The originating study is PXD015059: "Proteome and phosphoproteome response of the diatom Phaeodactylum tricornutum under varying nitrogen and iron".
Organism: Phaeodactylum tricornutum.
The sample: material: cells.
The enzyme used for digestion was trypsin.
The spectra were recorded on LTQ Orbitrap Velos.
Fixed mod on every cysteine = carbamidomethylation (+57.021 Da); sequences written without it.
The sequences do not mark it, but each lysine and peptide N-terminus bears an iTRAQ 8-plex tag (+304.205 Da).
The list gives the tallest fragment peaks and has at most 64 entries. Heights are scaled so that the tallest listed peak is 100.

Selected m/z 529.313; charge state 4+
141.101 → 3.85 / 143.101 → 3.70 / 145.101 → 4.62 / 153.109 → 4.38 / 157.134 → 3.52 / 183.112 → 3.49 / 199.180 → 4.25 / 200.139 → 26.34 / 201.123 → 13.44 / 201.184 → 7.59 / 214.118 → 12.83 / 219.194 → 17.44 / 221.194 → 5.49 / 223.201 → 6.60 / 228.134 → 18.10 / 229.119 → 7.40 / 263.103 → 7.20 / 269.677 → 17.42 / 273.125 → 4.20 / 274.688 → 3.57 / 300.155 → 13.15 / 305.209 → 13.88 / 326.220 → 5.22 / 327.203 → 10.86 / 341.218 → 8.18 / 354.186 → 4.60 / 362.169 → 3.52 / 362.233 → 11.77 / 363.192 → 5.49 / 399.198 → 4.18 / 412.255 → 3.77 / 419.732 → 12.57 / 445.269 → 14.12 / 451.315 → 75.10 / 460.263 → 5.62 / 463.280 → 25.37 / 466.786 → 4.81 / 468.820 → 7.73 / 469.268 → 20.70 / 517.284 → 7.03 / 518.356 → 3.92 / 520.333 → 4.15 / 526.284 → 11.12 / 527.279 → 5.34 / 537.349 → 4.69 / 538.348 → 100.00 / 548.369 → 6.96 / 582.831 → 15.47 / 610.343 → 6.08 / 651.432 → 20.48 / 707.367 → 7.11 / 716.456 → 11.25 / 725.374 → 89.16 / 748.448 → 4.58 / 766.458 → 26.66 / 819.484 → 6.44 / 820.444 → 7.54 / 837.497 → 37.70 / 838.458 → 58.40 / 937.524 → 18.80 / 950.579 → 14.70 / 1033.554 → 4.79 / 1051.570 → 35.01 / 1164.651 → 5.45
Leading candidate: GTFDLVNILADLSK, 99%
PTMs: only the fixed ones | Molecular formula: C82[13C]14H160N22[15N]2O28 | Cleavages seen: 13 of 13 | Neutral mass: 2113.223 Da | Order not fixed by the main ion series: none
Peak annotations: 183.112: LS-H2O internal | 200.139: NI-CO internal | 201.123: LS internal | 214.118: VN internal | 228.134: NI internal | 229.119: DL internal | 263.103: FD internal | 269.677: y_2++ | 300.155: LAD internal | 305.209: tag ion | 326.220: y_3++ | 327.203: LVN internal | 341.218: NIL internal | 362.233: b_1 | 412.255: NILA internal | 445.269: b_2-H2O | 451.315: y_1 | 463.280: b_2 | 466.786: y_6-H2O++ | 520.333: y_2-H2O | 538.348: y_2 | 610.343: b_3 | 651.432: y_3 | 707.367: b_4-H2O | 725.374: b_4 | 748.448: y_4-H2O | 766.458: y_4 | 819.484: y_5-H2O | 820.444: b_5-H2O | 837.497: y_5 | 838.458: b_5 | 937.524: b_6 | 950.579: y_6 | 1033.554: b_7-H2O | 1051.570: b_7 | 1164.651: b_8